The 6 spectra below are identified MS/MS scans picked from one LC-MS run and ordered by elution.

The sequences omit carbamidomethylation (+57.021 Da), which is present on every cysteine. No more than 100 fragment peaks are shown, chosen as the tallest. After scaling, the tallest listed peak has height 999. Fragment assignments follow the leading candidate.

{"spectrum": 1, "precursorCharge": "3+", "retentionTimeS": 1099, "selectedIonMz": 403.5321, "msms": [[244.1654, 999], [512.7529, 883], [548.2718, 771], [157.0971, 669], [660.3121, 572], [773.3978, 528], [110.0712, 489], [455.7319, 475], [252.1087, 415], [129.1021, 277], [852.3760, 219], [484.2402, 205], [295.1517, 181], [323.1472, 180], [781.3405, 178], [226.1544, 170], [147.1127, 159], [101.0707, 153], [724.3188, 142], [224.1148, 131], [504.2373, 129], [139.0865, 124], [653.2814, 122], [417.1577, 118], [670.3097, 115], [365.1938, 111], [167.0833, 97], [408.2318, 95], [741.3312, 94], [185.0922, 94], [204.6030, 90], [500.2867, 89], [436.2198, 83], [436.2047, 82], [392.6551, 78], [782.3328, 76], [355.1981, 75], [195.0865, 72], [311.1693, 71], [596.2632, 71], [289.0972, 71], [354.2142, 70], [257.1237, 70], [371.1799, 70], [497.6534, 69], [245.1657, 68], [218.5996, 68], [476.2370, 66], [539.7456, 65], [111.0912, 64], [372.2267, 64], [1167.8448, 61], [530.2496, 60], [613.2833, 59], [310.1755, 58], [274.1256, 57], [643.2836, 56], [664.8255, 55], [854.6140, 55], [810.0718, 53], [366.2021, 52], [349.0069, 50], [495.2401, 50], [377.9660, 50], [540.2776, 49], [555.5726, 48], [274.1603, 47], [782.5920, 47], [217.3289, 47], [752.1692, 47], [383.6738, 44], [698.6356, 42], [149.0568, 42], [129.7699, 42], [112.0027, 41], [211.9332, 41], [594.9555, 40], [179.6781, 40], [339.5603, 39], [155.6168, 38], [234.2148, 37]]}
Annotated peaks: {"147.11": "y(1) +K", "244.17": "y(2) +P", "372.23": "y(3) +Q", "500.29": "y(4) +Q", "660.31": "y(5) +C", "773.40": "y(6) +L", "455.73": "y(7) 2+ +H", "484.24": "y(8) 2+ +G", "512.75": "y(9) 2+ +G", "548.27": "y(10) 2+ +A", "185.09": "b(2) +[Acetyl]-AA", "218.60": "b(5) 2+ +GGH", "129.10": "y(1)-H2O", "226.15": "y(2)-H2O", "354.21": "y(3)-H2O", "355.20": "y(3)-NH3", "643.28": "y(5)-NH3", "504.24": "y(9)-NH3 2+", "167.08": "b(2)-H2O", "157.10": "a(2)", "195.09": "GH internal", "252.11": "GGH internal", "257.12": "QQ internal", "289.10": "CQ internal", "323.15": "AGGH internal", "365.19": "GGHL internal", "417.16": "CQQ internal", "101.07": "immonium Q", "110.07": "immonium H"}
Possible peptides:
* [Acetyl]-AAGGHLCQQPK (prob. 0.99)
Taxon: Homo sapiens

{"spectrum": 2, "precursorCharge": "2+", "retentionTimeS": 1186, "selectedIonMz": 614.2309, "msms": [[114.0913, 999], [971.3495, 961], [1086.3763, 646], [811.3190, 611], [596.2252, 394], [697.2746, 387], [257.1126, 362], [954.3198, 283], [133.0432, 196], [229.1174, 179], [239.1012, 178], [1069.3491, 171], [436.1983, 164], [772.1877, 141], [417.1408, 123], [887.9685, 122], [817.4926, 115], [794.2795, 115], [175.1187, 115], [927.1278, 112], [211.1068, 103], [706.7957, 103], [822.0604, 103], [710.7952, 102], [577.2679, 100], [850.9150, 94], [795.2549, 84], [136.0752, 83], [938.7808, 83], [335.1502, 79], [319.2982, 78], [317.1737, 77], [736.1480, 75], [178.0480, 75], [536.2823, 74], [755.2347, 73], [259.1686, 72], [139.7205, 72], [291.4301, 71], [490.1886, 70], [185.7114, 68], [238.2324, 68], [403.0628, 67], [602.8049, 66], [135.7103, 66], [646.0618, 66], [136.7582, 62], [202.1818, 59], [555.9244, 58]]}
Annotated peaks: {"175.12": "y(1) +R", "335.15": "y(2) +C", "436.20": "y(3) +T", "596.23": "y(4) +C", "697.27": "y(5) +T", "811.32": "y(6) +N", "971.35": "y(7) +C", "1086.38": "y(8) +D", "257.11": "b(2) +[Acetyl]-VD", "417.14": "b(3) +C", "954.32": "y(7)-NH3", "1069.35": "y(8)-NH3", "239.10": "b(2)-H2O", "114.09": "a(1)", "229.12": "a(2)", "133.04": "immonium C(cam)"}
Possible peptides:
* [Acetyl]-VDCNTCTCR (prob. 0.99)
Taxon: Homo sapiens

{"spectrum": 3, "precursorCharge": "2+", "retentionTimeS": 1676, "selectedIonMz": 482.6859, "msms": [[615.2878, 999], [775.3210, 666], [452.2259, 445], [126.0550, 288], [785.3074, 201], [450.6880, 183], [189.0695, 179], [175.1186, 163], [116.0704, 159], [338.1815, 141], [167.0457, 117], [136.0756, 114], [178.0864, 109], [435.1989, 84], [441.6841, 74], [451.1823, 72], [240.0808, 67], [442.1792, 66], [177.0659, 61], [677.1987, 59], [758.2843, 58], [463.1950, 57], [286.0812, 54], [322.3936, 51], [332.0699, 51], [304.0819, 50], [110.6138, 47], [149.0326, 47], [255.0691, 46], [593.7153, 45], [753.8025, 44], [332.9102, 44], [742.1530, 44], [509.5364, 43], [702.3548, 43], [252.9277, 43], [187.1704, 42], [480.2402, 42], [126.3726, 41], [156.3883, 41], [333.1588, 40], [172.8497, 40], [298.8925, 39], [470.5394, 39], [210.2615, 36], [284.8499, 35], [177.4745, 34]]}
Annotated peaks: {"175.12": "y(1) +R", "338.18": "y(2) +Y", "452.23": "y(3) +N", "615.29": "y(4) +Y", "775.32": "y(5) +C", "435.20": "y(3)-NH3", "758.28": "y(5)-NH3", "332.07": "b(2)-H2O", "450.69": "prec-CH4SO 2+", "136.08": "immonium Y"}
Possible peptides:
* [Acetyl]-M[Oxidation]CYNYR (prob. 0.99)
Taxon: Homo sapiens

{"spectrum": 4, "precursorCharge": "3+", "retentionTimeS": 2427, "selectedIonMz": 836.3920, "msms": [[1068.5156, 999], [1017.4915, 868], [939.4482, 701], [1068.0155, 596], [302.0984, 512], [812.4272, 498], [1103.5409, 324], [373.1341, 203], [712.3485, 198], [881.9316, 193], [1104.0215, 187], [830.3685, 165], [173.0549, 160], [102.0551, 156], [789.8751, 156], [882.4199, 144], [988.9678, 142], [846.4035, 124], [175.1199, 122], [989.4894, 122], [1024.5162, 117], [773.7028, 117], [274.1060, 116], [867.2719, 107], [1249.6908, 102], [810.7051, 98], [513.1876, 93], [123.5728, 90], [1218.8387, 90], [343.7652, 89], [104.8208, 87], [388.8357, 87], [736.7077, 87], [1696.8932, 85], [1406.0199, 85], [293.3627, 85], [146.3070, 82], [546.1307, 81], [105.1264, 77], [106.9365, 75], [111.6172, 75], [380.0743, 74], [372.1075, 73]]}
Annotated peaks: {"175.12": "y(1) +R", "812.43": "y(8)", "1024.52": "y(10) +PD", "789.88": "y(14) 2+", "846.40": "y(15) 2+ +I", "881.93": "y(16) 2+ +A", "939.45": "y(17) 2+ +D", "988.97": "y(18) 2+ +V", "1017.49": "y(19) 2+ +G", "1068.02": "y(20) 2+ +T", "1103.54": "y(21) 2+ +A", "173.05": "b(2) +DG", "302.10": "b(3) +E", "373.13": "b(4) +A", "513.19": "b(6)-H2O", "274.11": "a(3)", "102.06": "immonium E", "1068.52": "y(20) 2+ 13C"}
Possible peptides:
* DGEATGVDAICTHRPDPTGPGLDR (prob. 0.99)
Taxon: Homo sapiens

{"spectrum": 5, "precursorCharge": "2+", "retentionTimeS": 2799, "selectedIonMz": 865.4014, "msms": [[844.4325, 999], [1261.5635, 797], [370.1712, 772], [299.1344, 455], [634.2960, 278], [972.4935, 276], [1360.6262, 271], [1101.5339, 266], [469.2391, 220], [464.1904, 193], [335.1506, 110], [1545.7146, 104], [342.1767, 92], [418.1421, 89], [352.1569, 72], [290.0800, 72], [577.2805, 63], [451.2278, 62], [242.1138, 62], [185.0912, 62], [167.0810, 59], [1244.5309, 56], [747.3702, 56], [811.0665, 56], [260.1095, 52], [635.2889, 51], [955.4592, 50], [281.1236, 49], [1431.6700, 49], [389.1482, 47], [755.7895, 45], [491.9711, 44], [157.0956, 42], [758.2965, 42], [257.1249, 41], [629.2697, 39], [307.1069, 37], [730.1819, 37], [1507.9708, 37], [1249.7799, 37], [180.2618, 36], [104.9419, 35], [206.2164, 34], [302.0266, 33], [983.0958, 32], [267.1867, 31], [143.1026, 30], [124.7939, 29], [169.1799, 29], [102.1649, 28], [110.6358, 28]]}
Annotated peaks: {"335.15": "y(2) +CR", "464.19": "y(3) +E", "577.28": "y(4) +L", "634.30": "y(5) +G", "844.43": "y(7) +PL", "972.49": "y(8) +Q", "1101.53": "y(9) +E", "1261.56": "y(10) +C", "1360.63": "y(11) +V", "1431.67": "y(12) +A", "1545.71": "y(14) +GG", "185.09": "b(2) +[Acetyl]-AA", "242.11": "b(3) +G", "299.13": "b(4) +G", "370.17": "b(5) +A", "469.24": "b(6) +V", "629.27": "b(7) +C", "955.46": "y(8)-NH3", "1244.53": "y(10)-NH3", "167.08": "b(2)-H2O", "281.12": "b(4)-H2O", "352.16": "b(5)-H2O", "451.23": "b(6)-H2O", "157.10": "a(2)", "342.18": "a(5)", "257.12": "AGGA internal", "290.08": "CE internal", "389.15": "VCE internal"}
Possible peptides:
* [Acetyl]-AAGGAVCEQPLGLECR (prob. 0.99)
Taxon: Homo sapiens

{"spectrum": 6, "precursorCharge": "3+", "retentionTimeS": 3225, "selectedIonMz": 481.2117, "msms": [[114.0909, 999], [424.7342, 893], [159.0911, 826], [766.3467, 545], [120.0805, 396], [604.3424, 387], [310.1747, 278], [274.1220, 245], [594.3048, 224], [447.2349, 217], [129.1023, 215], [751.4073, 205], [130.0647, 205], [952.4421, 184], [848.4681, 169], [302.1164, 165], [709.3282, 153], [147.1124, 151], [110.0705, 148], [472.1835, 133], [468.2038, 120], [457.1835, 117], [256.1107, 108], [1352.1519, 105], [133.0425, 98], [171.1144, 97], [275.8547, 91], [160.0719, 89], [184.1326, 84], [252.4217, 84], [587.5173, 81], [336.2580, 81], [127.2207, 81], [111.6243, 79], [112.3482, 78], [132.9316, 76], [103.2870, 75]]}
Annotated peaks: {"147.11": "y(1) +K", "310.17": "y(2) +Y", "447.23": "y(3) +H", "594.30": "y(4) +F", "709.33": "y(5) +D", "766.35": "y(6) +G", "952.44": "y(7) +W", "302.12": "b(2) +[Acetyl]-VC", "129.10": "y(1)-H2O", "468.20": "y(7)-NH3 2+", "472.18": "b(4)-H2O", "114.09": "a(1)", "274.12": "a(2)", "457.18": "GDFH internal", "110.07": "immonium H", "120.08": "immonium F", "133.04": "immonium C(cam)", "159.09": "immonium W"}
Possible peptides:
* [Acetyl]-VCSTWGDFHYK (prob. 0.99)
Taxon: Homo sapiens

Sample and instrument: Taxon: Homo sapiens. Digestion enzyme: trypsin. How were the ions fragmented? By HCD.